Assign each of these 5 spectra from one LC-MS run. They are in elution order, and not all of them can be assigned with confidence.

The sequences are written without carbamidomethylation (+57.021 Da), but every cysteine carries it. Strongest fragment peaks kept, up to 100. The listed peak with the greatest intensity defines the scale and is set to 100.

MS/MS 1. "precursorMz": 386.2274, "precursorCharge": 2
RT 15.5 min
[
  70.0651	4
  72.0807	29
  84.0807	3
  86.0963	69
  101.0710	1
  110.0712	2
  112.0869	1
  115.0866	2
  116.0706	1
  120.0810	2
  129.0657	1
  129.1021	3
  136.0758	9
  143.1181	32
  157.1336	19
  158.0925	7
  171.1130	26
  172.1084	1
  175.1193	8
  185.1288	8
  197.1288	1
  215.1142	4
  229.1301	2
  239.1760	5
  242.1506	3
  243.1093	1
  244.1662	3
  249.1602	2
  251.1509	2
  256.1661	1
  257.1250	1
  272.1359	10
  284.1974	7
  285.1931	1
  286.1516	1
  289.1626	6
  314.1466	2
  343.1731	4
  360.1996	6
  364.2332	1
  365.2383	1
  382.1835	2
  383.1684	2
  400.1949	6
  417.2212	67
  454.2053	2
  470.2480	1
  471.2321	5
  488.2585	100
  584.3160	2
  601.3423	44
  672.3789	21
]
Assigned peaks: 175.1193 y1 +R, 601.3423 y6, 672.3789 y7 +A, 171.1130 b2 +VA, 242.1506 b3 +A, 158.0925 y1-NH3, 584.3160 y6-NH3, 143.1181 a2, 101.0710 int(AG-CO), 129.0657 int(AG), 243.1093 int(AGN), 314.1466 int(AAGN), 72.0807 V immonium, 86.0963 L/I immonium, 112.0869 R-NH3 immonium
Rank 1: VAAAGNIR [very weak, 35%]; else LGLQGGAR [very weak, 30%]
More than one sequence is compatible with the scan.
Precursor neutral mass: 770.440 Da

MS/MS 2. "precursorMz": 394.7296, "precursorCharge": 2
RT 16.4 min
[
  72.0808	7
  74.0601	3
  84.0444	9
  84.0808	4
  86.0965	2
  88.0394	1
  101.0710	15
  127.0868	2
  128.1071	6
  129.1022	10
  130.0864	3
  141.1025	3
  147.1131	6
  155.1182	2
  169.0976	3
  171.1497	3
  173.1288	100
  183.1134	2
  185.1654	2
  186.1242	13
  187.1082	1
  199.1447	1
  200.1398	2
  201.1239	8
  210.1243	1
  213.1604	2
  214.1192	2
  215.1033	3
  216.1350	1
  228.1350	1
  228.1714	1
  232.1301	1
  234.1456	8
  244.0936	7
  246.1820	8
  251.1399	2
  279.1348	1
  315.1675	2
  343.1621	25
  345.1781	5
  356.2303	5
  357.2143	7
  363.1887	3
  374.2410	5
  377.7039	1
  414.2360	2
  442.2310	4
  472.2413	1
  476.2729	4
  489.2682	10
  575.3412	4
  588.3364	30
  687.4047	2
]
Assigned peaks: 147.1131 y1 +K, 246.1820 y2 +V, 374.2410 y3 +Q, 489.2682 y4 +D, 588.3364 y5 +V, 687.4047 y6 +V, 201.1239 b2 +TV, 129.1022 y1-H2O, 130.0864 y1-NH3, 228.1714 y2-H2O, 356.2303 y3-H2O, 357.2143 y3-NH3, 472.2413 y4-NH3, 183.1134 b2-H2O, 74.0601 a1, 173.1288 a2, 171.1497 int(VV-CO), 187.1082 int(VD-CO), 199.1447 int(VV), 200.1398 int(QV-CO), 215.1033 int(VD), 228.1350 int(QV), 244.0936 int(DQ), 343.1621 int(VDQ), 442.2310 int(VVDQ), 72.0808 V immonium, 84.0444 Q-NH3 immonium, 84.0808 K-NH3 immonium, 88.0394 D immonium, 101.0710 Q immonium
Rank 1: TVVDQVK [strong, 90%]
Monoisotopic mass: 787.4440 Da
Intensity explained: 80%
Precursor neutral mass: 787.445 Da
Stretches of unproven order: none

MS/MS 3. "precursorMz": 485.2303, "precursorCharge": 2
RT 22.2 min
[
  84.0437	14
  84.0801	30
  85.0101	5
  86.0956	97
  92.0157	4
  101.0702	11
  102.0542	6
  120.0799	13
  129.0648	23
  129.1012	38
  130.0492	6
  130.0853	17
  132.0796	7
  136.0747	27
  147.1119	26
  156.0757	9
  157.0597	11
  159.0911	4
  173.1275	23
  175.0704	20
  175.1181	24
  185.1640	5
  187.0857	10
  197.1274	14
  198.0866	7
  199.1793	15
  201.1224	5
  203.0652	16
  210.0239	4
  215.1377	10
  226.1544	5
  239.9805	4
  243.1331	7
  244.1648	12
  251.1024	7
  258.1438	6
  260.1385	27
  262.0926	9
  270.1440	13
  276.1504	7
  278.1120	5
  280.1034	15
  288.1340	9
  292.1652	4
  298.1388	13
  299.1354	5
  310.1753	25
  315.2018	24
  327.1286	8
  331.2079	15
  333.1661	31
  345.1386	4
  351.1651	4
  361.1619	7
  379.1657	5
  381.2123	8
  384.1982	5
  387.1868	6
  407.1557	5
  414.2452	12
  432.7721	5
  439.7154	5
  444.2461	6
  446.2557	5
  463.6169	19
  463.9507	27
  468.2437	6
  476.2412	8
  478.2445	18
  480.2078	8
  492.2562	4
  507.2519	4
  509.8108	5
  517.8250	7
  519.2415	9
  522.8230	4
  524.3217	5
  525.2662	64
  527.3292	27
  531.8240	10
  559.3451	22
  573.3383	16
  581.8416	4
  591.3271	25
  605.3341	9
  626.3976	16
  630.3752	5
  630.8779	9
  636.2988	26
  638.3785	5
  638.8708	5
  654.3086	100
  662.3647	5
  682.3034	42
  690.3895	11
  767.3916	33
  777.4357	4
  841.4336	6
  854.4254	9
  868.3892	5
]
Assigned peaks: 147.1119 y1 +K, 381.2123 y3 +SF, 682.3034 y6 +GED, 868.3892 y8 +VS, 201.1224 b2 +TV, 129.1012 y1-H2O, 130.0853 y1-NH3, 270.1440 b3-H2O, 173.1275 a2, 84.0437 E-H2O immonium, 84.0801 K-NH3 immonium, 102.0542 E immonium, 120.0799 F immonium
Rank 1: TVSGEDSFK [moderate, 65%]
Precursor neutral mass: 968.446 Da

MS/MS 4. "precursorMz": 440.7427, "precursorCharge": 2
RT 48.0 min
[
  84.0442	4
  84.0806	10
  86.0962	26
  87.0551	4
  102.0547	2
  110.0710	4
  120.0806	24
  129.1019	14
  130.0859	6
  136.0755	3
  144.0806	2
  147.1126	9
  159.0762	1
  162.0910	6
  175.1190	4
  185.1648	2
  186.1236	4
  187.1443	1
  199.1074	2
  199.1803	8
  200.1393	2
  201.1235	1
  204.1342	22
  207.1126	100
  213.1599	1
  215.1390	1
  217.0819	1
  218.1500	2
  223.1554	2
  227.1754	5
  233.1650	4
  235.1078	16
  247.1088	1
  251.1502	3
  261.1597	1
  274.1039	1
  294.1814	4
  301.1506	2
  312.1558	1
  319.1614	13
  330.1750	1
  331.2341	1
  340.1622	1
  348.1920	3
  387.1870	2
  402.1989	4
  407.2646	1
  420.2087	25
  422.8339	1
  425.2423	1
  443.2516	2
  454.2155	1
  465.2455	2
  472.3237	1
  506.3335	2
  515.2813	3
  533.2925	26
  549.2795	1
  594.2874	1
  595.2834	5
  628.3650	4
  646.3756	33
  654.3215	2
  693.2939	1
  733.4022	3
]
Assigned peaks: none
Rank 1: unidentified
Precursor neutral mass: 879.471 Da

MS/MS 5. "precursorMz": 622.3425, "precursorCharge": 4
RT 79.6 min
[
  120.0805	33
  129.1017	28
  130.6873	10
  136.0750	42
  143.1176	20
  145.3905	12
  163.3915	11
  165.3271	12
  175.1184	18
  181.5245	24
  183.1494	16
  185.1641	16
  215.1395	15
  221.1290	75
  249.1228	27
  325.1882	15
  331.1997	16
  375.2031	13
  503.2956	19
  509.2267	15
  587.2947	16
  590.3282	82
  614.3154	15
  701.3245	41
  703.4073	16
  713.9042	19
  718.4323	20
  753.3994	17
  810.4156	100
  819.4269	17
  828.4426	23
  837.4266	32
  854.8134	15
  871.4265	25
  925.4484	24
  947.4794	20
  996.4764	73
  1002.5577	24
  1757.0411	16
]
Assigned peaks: none
Rank 1: not identified
Precursor neutral mass: 2485.341 Da

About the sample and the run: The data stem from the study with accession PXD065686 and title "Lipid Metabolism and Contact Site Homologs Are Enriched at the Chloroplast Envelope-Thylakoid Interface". The sample material stems from Lathyrus oleraceus. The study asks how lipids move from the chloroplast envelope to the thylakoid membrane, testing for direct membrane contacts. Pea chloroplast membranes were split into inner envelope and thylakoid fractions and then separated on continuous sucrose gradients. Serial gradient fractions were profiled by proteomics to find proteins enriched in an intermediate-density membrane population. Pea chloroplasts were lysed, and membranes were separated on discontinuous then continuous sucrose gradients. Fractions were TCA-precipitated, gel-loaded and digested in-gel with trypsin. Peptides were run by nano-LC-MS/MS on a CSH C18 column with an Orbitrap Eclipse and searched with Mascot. Experimental condition: material: chloroplast membrane fraction; extract: sucrose gradient membrane fraction, in-gel tryptic digest. Peptides were generated by digestion with trypsin. Which instrument? Orbitrap Eclipse.